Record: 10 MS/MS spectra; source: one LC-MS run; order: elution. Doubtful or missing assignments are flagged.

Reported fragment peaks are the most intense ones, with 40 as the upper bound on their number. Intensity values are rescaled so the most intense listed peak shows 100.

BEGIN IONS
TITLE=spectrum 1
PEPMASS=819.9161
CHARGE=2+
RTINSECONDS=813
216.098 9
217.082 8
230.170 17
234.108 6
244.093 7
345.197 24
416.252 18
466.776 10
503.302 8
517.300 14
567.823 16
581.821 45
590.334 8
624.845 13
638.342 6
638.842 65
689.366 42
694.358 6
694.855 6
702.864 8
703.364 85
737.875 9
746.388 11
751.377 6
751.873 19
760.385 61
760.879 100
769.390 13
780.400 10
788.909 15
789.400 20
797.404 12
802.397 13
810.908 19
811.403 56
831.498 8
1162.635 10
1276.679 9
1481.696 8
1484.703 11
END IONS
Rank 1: (tmt)-DK(tmt)ETTENENT
Estimated probability: 99%
Also possible: none
What each peak is: {"y2": 234.108, "b1": 345.197, "b3": 831.498, "b5++": 517.300, "b6": 1162.635, "b6++": 581.821, "b7": 1276.679, "b7++": 638.842, "b8++": 703.364, "b9++": 760.385, "y2-H2O": 216.098, "y2-NH3": 217.082, "b8-H2O++": 694.358, "b8-NH3++": 694.855, "b9-H2O++": 751.377, "b9-NH3++": 751.873, "precursor-H2O++": 810.908, "precursor-NH3++": 811.403, "int(EN)": 244.093, "cleaved tag": 230.170, "b9++ M+1": 760.879}

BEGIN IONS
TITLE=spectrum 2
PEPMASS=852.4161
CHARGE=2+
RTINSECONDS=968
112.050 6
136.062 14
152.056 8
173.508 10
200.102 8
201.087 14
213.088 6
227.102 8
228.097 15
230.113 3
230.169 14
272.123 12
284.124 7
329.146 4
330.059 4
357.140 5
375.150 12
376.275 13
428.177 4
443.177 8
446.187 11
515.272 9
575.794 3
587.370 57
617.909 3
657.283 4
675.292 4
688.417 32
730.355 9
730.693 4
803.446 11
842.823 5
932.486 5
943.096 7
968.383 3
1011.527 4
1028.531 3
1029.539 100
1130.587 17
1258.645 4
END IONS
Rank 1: SSAEAQTPEDTPNK(tmt)
Estimated probability: 99%
Also possible: none
What each peak is: {"y1": 376.275, "y3": 587.370, "y4": 688.417, "y5": 803.446, "y6": 932.486, "y7": 1029.539, "y7++": 515.272, "y8": 1130.587, "y9": 1258.645, "b4": 375.150, "b5": 446.187, "b7": 675.292, "y7-H2O": 1011.527, "b3-H2O": 228.097, "b4-H2O": 357.140, "b5-H2O": 428.177, "b7-H2O": 657.283, "int(AQ)": 200.102, "int(AE)": 201.087, "int(PE)": 227.102, "int(QT)": 230.113, "int(AEA)": 272.123, "int(EAQ)": 329.146, "int(TPED)": 443.177, "cleaved tag": 230.169}

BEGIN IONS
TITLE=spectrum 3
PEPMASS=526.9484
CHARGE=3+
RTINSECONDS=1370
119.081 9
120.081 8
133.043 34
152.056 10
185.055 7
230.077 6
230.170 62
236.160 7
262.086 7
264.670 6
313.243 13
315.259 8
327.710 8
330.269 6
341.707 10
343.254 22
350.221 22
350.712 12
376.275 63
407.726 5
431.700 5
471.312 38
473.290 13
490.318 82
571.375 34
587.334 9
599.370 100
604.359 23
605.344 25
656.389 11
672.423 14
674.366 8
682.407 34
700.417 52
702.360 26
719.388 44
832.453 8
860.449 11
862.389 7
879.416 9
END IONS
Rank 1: (tmt)-LQGATC(cam)NN(deam)NK(tmt)
Estimated probability: 70%
Also possible: (tmt)-LQGATC(cam)N(deam)NNK(tmt) - 30%
What each peak is under the best match: {"y1": 376.275, "y2": 490.318, "y3": 605.344, "y4": 719.388, "y5": 879.416, "b1": 343.254, "b2": 471.312, "b4": 599.370, "b5": 700.417, "b6": 860.449, "y2-NH3": 473.290, "y3-H2O": 587.334, "y4-NH3": 702.360, "y5-NH3": 862.389, "y5-NH3++": 431.700, "b5-H2O": 682.407, "a1": 315.259, "a4": 571.375, "a5": 672.423, "a6": 832.453, "int(NN(deam))": 230.077, "int(TC(cam))": 262.086, "imm. C(cam)": 133.043, "cleaved tag": 230.170}

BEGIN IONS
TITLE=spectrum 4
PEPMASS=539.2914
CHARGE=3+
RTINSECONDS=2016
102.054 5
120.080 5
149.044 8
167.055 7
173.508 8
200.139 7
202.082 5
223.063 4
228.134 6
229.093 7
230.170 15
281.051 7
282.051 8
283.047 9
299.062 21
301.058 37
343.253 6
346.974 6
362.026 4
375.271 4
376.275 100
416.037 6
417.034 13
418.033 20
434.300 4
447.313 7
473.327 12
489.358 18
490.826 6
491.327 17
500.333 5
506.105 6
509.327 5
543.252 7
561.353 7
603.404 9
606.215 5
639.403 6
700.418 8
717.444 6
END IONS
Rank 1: SNNNLNLENNIK(tmt)
Estimated probability: 99%
Also possible: none
What each peak is: {"y1": 376.275, "y2": 489.358, "y3": 603.404, "y4": 717.444, "b2": 202.082, "b5": 543.252, "y4-NH3": 700.418, "imm. E": 102.054, "cleaved tag": 230.170}

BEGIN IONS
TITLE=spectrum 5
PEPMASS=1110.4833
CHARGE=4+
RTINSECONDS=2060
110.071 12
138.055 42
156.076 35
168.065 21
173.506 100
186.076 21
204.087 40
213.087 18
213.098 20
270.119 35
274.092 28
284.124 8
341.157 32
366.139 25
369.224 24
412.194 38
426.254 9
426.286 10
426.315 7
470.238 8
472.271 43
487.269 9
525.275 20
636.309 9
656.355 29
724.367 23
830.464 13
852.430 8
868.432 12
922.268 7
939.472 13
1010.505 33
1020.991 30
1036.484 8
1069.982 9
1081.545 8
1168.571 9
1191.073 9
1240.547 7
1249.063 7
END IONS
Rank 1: (tmt)-NQPSPDAAASQTQTS(ph)PAHPSVDPC(cam)TEESEEQQAQLAAGGH selected as M+1
Estimated probability: 30%
Also possible: (tmt)-NQPSPDAAASQT(ph)QTSPAHPSVDPC(cam)TEESEEQ(deam)QAQLAAGGH - 20%; (tmt)-NQPSPDAAASQTQTSPAHPS(ph)VDPC(cam)TEESEEQQAQLAAGGH selected as M+1 - 10%; (tmt)-NQPSPDAAASQT(ph)Q(deam)TSPAHPSVDPC(cam)TEESEEQQAQLAAGGH - 5%; another sequence or form - 35%
What each peak is under the best match: {"y1": 156.076, "y2": 213.098, "y3": 270.119, "y4": 341.157, "y5": 412.194, "y6": 525.275, "y8": 724.367, "y9": 852.430, "b2": 472.271, "b4": 656.355, "b6": 868.432, "b7": 939.472, "b8": 1010.505, "b9": 1081.545, "b10": 1168.571, "b22++": 1249.063, "y7-NH3": 636.309, "b22-NH3++": 1240.547, "int(PD)": 213.087, "int(PDA)": 284.124, "imm. H": 110.071}

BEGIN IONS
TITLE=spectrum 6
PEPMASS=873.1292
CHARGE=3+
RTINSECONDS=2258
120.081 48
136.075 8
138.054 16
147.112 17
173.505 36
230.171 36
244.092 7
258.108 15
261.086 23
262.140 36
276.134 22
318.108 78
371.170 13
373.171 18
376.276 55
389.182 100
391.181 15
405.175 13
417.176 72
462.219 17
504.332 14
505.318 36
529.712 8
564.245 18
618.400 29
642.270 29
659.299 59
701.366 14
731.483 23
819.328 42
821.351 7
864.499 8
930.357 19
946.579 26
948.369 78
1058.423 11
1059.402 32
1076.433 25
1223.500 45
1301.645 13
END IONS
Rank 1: QLDDK(tmt)DDEINQQSQLIEK(tmt)
Estimated probability: 90%
Also possible: none
What each peak is: {"y1": 376.276, "y2": 505.318, "y3": 618.400, "y4": 731.483, "y6": 946.579, "b9": 1301.645, "cleaved tag": 230.171}

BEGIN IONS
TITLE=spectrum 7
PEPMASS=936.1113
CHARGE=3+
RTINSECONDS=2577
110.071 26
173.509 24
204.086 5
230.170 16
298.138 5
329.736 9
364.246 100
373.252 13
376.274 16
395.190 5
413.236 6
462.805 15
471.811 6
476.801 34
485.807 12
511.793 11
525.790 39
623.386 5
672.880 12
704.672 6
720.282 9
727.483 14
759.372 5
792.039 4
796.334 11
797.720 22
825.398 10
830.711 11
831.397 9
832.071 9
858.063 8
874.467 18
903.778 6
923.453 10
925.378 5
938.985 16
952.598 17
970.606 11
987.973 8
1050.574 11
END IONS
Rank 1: (tmt)-AK(tmt)S(ph)PQPPVEEEDEHFDDTVV
Estimated probability: 90%
Also possible: none
What each peak is: {"b2++": 329.736, "b3++": 413.236, "b5": 1050.574, "b5++": 525.790, "b12++": 923.453, "b13++": 987.973, "b3-H3PO4": 727.483, "b3-H3PO4++": 364.246, "b5-H3PO4": 952.598, "b5-H3PO4++": 476.801, "b8-H3PO4++": 623.386, "b12-H3PO4++": 874.467, "b13-H3PO4++": 938.985, "imm. H": 110.071, "cleaved tag": 230.170}

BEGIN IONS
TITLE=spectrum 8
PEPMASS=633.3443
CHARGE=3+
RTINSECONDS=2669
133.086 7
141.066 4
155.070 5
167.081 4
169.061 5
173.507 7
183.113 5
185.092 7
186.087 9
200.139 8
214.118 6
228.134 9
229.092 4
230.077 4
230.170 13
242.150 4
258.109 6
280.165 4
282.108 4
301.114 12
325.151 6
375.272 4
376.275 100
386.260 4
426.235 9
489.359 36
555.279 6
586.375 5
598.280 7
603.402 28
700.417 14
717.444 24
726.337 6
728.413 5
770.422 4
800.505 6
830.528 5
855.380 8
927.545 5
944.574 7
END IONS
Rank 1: ANDPSLQEVNLNNIK(tmt)
Estimated probability: 99%
Also possible: none
What each peak is: {"y1": 376.275, "y2": 489.359, "y3": 603.402, "y4": 717.444, "y5": 830.528, "y6": 944.574, "b2": 186.087, "b3": 301.114, "b6": 598.280, "b7": 726.337, "b8": 855.380, "y3-NH3": 586.375, "y4-NH3": 700.417, "y6-NH3": 927.545, "b2-NH3": 169.061, "int(PS-H2O)": 167.081, "int(PS)": 185.092, "int(NL-CO)": 200.139, "int(VN)": 214.118, "int(NL)": 228.134, "int(NN)": 229.092, "int(ND)": 230.077, "int(LQ)": 242.150, "int(QE)": 258.109, "int(PSLQ)": 426.235, "int(PSLQE)": 555.279, "cleaved tag": 230.170}

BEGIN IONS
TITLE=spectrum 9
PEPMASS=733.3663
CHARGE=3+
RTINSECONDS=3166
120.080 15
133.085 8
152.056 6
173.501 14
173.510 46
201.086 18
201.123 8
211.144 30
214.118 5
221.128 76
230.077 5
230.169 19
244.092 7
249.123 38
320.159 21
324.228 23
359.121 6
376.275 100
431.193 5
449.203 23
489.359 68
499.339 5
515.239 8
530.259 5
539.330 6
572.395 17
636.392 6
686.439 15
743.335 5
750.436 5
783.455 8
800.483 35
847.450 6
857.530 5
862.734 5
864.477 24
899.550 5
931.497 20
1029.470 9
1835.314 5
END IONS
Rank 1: TFAEVTDLDNEVNNM(ox)LK(tmt)
Estimated probability: 99%
Also possible: none
What each peak is: {"y1": 376.275, "y2": 489.359, "y3": 636.392, "y4": 750.436, "y5": 864.477, "b2": 249.123, "b3": 320.159, "b4": 449.203, "y3-CH4SO": 572.395, "y4-CH4SO": 686.439, "y5-CH4SO": 800.483, "y5-NH3": 847.450, "y6-CH4SO": 899.550, "b4-H2O": 431.193, "b5-H2O": 530.259, "a2": 221.128, "int(AE)": 201.086, "int(VT)": 201.123, "int(VN)": 214.118, "int(DN)": 230.077, "int(NE)": 244.092, "int(DNE)": 359.121, "imm. F": 120.080, "cleaved tag": 230.169}

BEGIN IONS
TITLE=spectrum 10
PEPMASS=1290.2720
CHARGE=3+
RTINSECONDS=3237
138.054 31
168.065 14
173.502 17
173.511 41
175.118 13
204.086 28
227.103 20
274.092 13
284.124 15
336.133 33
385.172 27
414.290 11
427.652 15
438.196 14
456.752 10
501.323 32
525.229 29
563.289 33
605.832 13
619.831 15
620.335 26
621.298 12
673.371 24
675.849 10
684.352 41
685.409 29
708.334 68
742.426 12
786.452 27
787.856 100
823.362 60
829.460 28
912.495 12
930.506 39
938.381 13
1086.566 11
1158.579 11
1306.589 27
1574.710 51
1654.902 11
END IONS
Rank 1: (tmt)-LASPSGSTSSGLEVVAPEGTSAPGGGPGTLDDS(ph)ATIC(cam)R selected as M+1
Estimated probability: 20%
Also possible: (tmt)-LASPSGSTSS(ph)GLEVVAPEGTSAPGGGPGTLDDSATIC(cam)R selected as M+1 - 15%; (tmt)-LASPSGSTSSGLEVVAPEGTSAPGGGPGTLDDSAT(ph)IC(cam)R selected as M+1 - 10%; (tmt)-LASPSGSTS(ph)SGLEVVAPEGTSAPGGGPGTLDDSATIC(cam)R selected as M+1 - 5%; another sequence or form - 50%
What each peak is under the best match: {"y1": 175.118, "b2": 414.290, "b3": 501.323, "b5": 685.409, "b6": 742.426, "b7": 829.460, "b8": 930.506, "b8-H2O": 912.495, "b10-H2O": 1086.566}

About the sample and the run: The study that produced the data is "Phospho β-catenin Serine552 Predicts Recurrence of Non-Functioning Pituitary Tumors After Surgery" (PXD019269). Biological source: Homo sapiens. Phosphoproteomic comparison of non-functioning pituitary neuroendocrine tumours grouped as non-invasive/non-recurrent, invasive and recurrent, aiming to find phosphorylation markers of recurrence after surgery. Tumour lysates were pooled per subgroup, TMT 4-plex labelled, combined, fractionated into 12 fractions and each fraction run in duplicate. Sample details: material: pituitary tumour tissue; clinical group: non-functioning pituitary tumour; extract: TiO2 phosphopeptide enrichment; tmt channels: non-invasive/non-recurrent (126), invasive (127, 129), recurrent (130); fraction: bRPLC fraction 10. Proteolysis: trypsin. Setup: LTQ Orbitrap, HCD.